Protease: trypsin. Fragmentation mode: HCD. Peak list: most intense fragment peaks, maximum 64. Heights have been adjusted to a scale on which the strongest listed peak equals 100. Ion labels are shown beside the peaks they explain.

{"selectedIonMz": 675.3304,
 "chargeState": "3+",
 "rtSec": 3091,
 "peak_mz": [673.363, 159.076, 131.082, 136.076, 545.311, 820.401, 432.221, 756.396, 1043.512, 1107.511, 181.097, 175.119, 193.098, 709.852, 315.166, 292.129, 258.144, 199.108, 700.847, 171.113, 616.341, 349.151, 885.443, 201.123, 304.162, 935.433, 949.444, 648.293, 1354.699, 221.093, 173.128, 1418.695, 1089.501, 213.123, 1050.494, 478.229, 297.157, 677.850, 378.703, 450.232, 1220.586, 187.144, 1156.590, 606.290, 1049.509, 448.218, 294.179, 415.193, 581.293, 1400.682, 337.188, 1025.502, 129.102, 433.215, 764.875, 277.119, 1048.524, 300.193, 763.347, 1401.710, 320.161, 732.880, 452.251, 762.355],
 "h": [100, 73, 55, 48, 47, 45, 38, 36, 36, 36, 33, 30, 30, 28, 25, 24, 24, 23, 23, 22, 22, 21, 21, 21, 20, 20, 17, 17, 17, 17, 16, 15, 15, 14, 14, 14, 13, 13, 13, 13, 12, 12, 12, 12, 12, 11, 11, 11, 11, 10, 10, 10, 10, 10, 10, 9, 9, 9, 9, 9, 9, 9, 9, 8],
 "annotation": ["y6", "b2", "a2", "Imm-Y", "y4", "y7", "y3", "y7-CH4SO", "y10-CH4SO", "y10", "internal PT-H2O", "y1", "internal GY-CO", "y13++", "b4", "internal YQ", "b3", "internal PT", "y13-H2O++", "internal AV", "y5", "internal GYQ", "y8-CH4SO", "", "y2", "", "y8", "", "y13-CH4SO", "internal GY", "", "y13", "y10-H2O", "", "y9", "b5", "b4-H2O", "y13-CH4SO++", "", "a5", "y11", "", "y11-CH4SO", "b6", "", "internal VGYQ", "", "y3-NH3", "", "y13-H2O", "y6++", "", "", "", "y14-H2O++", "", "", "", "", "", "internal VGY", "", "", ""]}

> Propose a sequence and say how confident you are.
SAVGYQPTLGTEM[+15.9949]GALQER, probability 99%